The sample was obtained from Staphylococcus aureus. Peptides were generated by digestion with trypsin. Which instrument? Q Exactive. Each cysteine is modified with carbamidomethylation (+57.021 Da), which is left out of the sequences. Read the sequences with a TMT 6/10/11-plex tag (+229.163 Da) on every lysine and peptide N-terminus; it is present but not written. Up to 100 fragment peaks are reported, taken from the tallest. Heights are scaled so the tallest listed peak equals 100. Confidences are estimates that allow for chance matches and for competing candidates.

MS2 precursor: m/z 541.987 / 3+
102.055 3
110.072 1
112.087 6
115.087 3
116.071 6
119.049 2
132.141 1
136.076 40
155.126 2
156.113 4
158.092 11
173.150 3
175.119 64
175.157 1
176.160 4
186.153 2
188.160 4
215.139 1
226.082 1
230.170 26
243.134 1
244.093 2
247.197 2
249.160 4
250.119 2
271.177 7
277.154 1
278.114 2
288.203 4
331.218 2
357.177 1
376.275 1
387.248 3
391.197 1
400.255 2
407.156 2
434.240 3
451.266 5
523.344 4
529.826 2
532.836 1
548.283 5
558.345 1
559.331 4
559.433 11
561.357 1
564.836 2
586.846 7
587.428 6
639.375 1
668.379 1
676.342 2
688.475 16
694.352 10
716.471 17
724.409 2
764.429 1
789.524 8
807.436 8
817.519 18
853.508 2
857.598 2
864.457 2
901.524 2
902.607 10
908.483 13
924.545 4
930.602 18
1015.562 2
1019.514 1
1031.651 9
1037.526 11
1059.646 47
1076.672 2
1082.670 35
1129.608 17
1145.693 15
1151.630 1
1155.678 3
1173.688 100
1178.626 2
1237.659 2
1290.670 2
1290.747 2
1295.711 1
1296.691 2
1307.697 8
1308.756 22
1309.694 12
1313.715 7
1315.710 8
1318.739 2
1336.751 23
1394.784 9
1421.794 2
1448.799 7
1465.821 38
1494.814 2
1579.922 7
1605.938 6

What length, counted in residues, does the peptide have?
9 amino acid residues.

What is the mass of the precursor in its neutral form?
That works out to 1622.939 Da: (m/z − 1.00728) × 3.

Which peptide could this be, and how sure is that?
{"KETLENYIR": 0.99}

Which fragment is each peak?
1173.688	b6
175.119	y1
1059.646	b5
136.076	Y immonium
230.170	tag ion
1336.751	b7
1308.756	a7
817.519	b3
930.602	b4
716.471	b2
688.475	a2
1145.693	a6
908.483	y7
559.433	a1
1037.526	y8
158.092	y1-NH3
902.607	a4
694.352	y5
1031.651	a5
807.436	y6
789.524	a3
271.177	y2-NH3
587.428	b1
112.087	R-NH3 immonium
548.283	y4-NH3
451.266	y3
288.203	y2
249.160	internal YI-CO
1155.678	b6-H2O
102.055	E immonium
434.240	y3-NH3
250.119	internal NY-CO
278.114	internal NY
407.156	internal ENY
244.093	internal EN
1318.739	b7-H2O
400.255	b3-H2O^2
676.342	y5-H2O
243.134	internal LE
277.154	internal YI
391.197	internal NYI
1019.514	y8-H2O
357.177	internal LEN
226.082	internal EN-H2O
215.139	internal TL

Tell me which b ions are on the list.
b1, b2, b3, b4, b5, b6 and b7.

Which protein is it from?
Ribonuclease Y (rny, P67277), residues 434 to 442.